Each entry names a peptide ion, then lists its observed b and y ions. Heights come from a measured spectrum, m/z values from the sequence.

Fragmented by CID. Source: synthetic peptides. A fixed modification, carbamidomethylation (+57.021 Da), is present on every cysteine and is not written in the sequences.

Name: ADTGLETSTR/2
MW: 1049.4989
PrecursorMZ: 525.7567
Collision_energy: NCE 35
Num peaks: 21
175.119 20 y1
187.071 36 b2
276.167 82 y2
288.119 91 b3
345.140 49 b4
353.690 13 y6(2+)
363.199 223 y3
382.201 2 y7(2+)
432.725 782 y8(2+)
458.225 427 b5
464.246 505 y4
490.238 40 y9(2+)
587.267 256 b6
593.289 999 y5
688.315 115 b7
706.373 198 y6
763.394 298 y7
775.347 48 b8
864.442 167 y8
876.395 23 b9
979.469 5 y9

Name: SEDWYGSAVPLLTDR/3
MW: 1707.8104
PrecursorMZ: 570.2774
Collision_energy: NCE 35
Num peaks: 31
175.119 15 y1
196.100 5 y3(2+)
217.082 33 b2
290.146 6 y2
309.184 6 y5(2+)
332.109 22 b3
357.711 797 y6(2+)
391.194 28 y3
407.245 55 y7(2+)
486.280 89 y9(2+)
504.278 133 y4
514.790 51 y10(2+)
518.188 267 b4
596.322 32 y11(2+)
617.362 61 y5
681.251 47 b5
689.362 50 y12(2+)
714.414 999 y6
738.273 77 b6
746.875 109 y13(2+)
813.483 16 y7
825.305 23 b7
884.520 11 y8
896.342 513 b8
971.552 32 y9
995.411 357 b9
1028.573 5 y10
1092.463 3 b10
1191.637 1 y11
1205.547 5 b11
1318.631 1 b12

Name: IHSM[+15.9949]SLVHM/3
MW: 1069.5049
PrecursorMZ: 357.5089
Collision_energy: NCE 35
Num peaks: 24
126.079 1 b2(2+)
144.062 1 y2(2+)
150.058 75 y1
193.596 8 y3(2+)
243.112 68 b4(2+)
250.138 20 y4(2+)
251.150 43 b2
286.628 83 b5(2+)
287.117 74 y2
293.655 41 y5(2+)
338.182 173 b3
343.171 350 b6(2+)
367.172 6 y6(2+)
386.186 999 y3
392.705 11 b7(2+)
410.688 23 y7(2+)
461.234 61 b8(2+)
479.218 24 y8(2+)
485.218 47 b4
499.270 62 y4
572.250 114 b5
586.302 46 y5
685.334 3 b6
784.402 1 b7

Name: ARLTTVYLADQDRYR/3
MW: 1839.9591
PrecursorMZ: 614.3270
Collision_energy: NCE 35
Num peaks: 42
175.119 28 y1
228.146 40 b2
247.645 653 y3(2+)
272.166 6 b5(2+)
305.159 26 y4(2+)
338.182 146 y2
341.230 67 b3
369.188 946 y5(2+)
403.232 23 b7(2+)
426.702 71 y6(2+)
442.277 15 b4
459.774 20 b8(2+)
462.220 42 y7(2+)
494.283 95 y3
495.293 30 b9(2+)
518.762 70 y8(2+)
543.325 57 b5
552.806 9 b10(2+)
600.294 217 y9(2+)
609.310 7 y4
616.835 2 b11(2+)
642.393 277 b6
649.828 86 y10(2+)
674.349 7 b12(2+)
700.352 207 y11(2+)
737.369 53 y5
750.876 397 y12(2+)
752.399 195 b13(2+)
805.457 410 b7
807.418 999 y13(2+)
833.931 253 b14(2+)
852.396 20 y6
885.468 8 y14(2+)
918.541 118 b8
923.433 50 y7
989.578 52 b9
1036.517 12 y8
1104.605 580 b10
1199.580 3 y9
1232.663 5 b11
1298.649 1 y10
1347.690 276 b12

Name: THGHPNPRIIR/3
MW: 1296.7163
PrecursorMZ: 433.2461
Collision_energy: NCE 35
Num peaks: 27
175.119 43 y1
201.147 4 y3(2+)
217.101 2 b4(2+)
239.114 213 b2
279.198 7 y4(2+)
288.203 6 y2
296.135 36 b3
322.649 11 b6(2+)
327.724 43 y5(2+)
371.175 24 b7(2+)
384.746 15 y6(2+)
401.287 25 y3
433.194 2 b4
433.272 2 y7(2+)
449.226 6 b8(2+)
501.801 164 y8(2+)
505.768 6 b9(2+)
530.247 999 b5
530.312 999 y9(2+)
557.388 9 y4
562.310 14 b10(2+)
598.842 13 y10(2+)
644.290 3 b6
654.441 13 y5
741.343 1 b7
768.484 3 y6
865.537 5 y7

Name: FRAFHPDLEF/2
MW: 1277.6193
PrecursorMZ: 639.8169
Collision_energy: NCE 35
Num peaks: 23
295.129 7 y2
304.177 15 b2
330.174 14 b5(2+)
375.214 6 b3
378.701 7 b6(2+)
408.213 31 y3
436.214 306 b7(2+)
488.232 7 y8(2+)
492.756 294 b8(2+)
522.282 66 b4
523.240 20 y4
557.277 999 b9(2+)
566.283 81 y9(2+)
620.293 415 y5
659.341 759 b5
756.394 13 b6
757.352 48 y6
871.421 127 b7
904.420 5 y7
975.457 129 y8
984.505 47 b8
1113.548 20 b9
1131.558 11 y9

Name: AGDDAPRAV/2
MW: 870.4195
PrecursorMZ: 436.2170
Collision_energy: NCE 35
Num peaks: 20
129.066 19 b2
189.123 19 y2
221.642 2 y4(2+)
244.093 154 b3
257.161 2 y5(2+)
342.159 34 b7(2+)
345.224 48 y3
359.120 288 b4
372.188 97 y7(2+)
377.678 98 b8(2+)
400.698 64 y8(2+)
430.157 143 b5
442.277 999 y4
513.314 366 y5
527.210 16 b6
628.341 195 y6
683.311 32 b7
743.368 122 y7
754.348 45 b8
800.390 36 y8

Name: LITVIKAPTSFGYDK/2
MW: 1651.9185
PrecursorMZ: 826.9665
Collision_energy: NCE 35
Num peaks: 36
262.140 17 y2
328.223 62 b3
370.257 3 b7(2+)
409.190 240 y7(2+)
425.203 19 y3
427.292 143 b4
457.716 6 y8(2+)
469.308 6 b9(2+)
482.225 47 y4
493.235 1 y9(2+)
540.376 101 b5
557.282 38 y10(2+)
586.358 4 b11(2+)
613.824 58 y11(2+)
629.293 62 y5
663.359 70 y12(2+)
668.471 31 b6
696.400 14 b13(2+)
713.882 453 y13(2+)
716.325 53 y6
739.508 286 b7
770.424 272 y14(2+)
836.560 6 b8
914.425 747 y8
937.608 16 b9
985.463 999 y9
1024.640 20 b10
1113.557 667 y10
1171.708 15 b11
1226.642 331 y11
1228.730 31 b12
1325.710 48 y12
1391.793 30 b13
1426.758 69 y13
1506.820 58 b14
1539.842 1 y14

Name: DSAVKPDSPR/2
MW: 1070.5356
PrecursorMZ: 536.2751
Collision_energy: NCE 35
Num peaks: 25
175.119 29 y1
203.066 12 b2
251.137 1 b5(2+)
272.172 18 y2
274.103 225 b3
286.145 7 y5(2+)
350.193 108 y6(2+)
357.177 2 b7(2+)
359.204 440 y3
373.172 170 b4
399.727 40 y7(2+)
400.693 14 b8(2+)
435.246 118 y8(2+)
449.219 2 b9(2+)
474.231 21 y4
478.762 471 y9(2+)
501.267 17 b5
571.283 999 y5
598.320 25 b6
699.378 354 y6
713.346 345 b7
798.447 67 y7
800.378 12 b8
869.484 12 y8
897.431 4 b9

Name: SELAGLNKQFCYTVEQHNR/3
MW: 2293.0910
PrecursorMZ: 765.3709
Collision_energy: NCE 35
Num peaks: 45
217.082 47 b2
277.643 21 y4(2+)
289.162 161 y2
330.166 266 b3
342.165 52 y5(2+)
391.699 99 y6(2+)
401.203 108 b4
407.227 58 b8(2+)
426.221 279 y3
442.223 114 y7(2+)
458.225 52 b5
471.256 34 b9(2+)
523.754 120 y8(2+)
544.790 58 b10(2+)
554.279 568 y4
571.309 104 b6
603.770 114 y9(2+)
624.806 50 b11(2+)
677.304 184 y10(2+)
683.322 999 y5
685.352 78 b7
706.337 77 b12(2+)
741.333 154 y11(2+)
756.861 96 b13(2+)
782.390 609 y6
805.381 243 y12(2+)
806.395 95 b14(2+)
813.446 61 b8
862.402 930 y13(2+)
870.917 34 b15(2+)
883.438 659 y7
934.946 26 b16(2+)
941.505 206 b9
1046.501 409 y8
1088.573 199 b10
1104.037 7 y18(2+)
1206.532 162 y9
1248.604 110 b11
1353.600 79 y10
1411.667 75 b12
1481.659 44 y11
1512.715 27 b13
1611.784 25 b14
1740.826 29 b15
1868.885 9 b16

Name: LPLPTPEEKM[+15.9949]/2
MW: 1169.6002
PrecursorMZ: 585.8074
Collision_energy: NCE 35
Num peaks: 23
166.053 10 y1
211.144 191 b2
294.148 47 y2
324.228 226 b3
325.147 30 y5(2+)
375.671 19 y6(2+)
421.281 16 b4
423.191 86 y3
424.197 153 y7(2+)
480.739 315 y8(2+)
503.284 6 b9(2+)
522.329 100 b5
529.265 237 y9(2+)
552.233 9 y4
619.381 1 b6
649.286 233 y5
748.424 112 b7
750.334 53 y6
847.387 999 y7
877.467 77 b8
960.471 142 y8
1005.562 169 b9
1057.523 10 y9

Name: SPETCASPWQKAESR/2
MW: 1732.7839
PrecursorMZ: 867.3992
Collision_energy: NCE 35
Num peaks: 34
262.151 95 y2
314.135 27 b3
391.194 75 y3
415.182 53 b4
452.735 6 y7(2+)
462.231 156 y4
501.262 34 y8(2+)
544.778 16 y9(2+)
575.213 34 b5
580.296 19 y10(2+)
590.326 182 y5
646.250 64 b6
660.312 107 y11(2+)
672.306 8 b12(2+)
710.836 489 y12(2+)
718.384 107 y6
733.282 68 b7
775.357 254 y13(2+)
780.343 16 b14(2+)
823.883 182 y14(2+)
830.335 4 b8
904.464 56 y7
1001.516 999 y8
1016.414 21 b9
1088.548 594 y9
1144.473 43 b10
1159.585 338 y10
1272.568 52 b11
1319.616 195 y11
1343.605 47 b12
1420.664 111 y12
1472.647 225 b13
1549.706 32 y13
1559.679 31 b14

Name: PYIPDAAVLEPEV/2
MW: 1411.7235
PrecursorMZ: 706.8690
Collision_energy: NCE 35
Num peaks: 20
247.129 26 y2
261.123 30 b2
344.182 659 y3
374.207 127 b3
471.260 12 b4
473.224 290 y4
586.287 449 b5
586.308 449 y5
657.324 239 b6
685.377 831 y6
728.361 654 b7
756.414 97 y7
827.430 790 b8
827.451 790 y8
940.514 683 b9
942.478 26 y9
1039.531 189 y10
1069.556 999 b10
1166.609 22 b11
1295.652 25 b12

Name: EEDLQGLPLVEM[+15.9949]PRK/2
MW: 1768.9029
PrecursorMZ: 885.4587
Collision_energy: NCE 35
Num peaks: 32
259.092 9 b2
303.214 9 y2
374.119 32 b3
400.267 49 y3
444.752 7 y7(2+)
487.203 52 b4
493.279 54 y8(2+)
547.302 73 y4
578.331 46 y10(2+)
615.262 49 b5
642.361 62 y11(2+)
672.284 13 b6
676.345 127 y5
698.903 154 y12(2+)
756.416 196 y13(2+)
775.413 205 y6
785.368 197 b7
812.406 98 b14(2+)
820.937 737 y14(2+)
888.497 16 y7
985.550 999 y8
995.504 127 b9
1094.573 76 b10
1098.634 84 y9
1155.655 175 y10
1223.615 21 b11
1283.714 63 y11
1370.651 41 b12
1396.798 16 y12
1467.704 22 b13
1511.825 23 y13
1623.805 34 b14